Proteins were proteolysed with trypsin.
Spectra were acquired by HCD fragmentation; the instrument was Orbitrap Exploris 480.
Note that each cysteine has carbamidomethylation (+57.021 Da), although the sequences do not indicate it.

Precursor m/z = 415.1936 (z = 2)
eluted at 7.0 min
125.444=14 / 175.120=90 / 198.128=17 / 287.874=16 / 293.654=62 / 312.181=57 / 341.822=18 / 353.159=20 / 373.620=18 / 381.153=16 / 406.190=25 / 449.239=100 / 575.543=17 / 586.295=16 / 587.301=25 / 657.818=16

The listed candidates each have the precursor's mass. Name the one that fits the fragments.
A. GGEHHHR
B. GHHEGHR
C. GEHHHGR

The answer is A. Compare the matched b and y ions: 6 for A, 2 for B and 1 for C.

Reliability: 0.98
Ions assigned: 175.120 [y_1]; 312.181 [y_2]; 449.239 [y_3]; 586.295 [y_4]; 293.654 [y_4 2+]; 381.153 [b_4]; 353.159 [a_4]; 406.190 [parent-H2O 2+]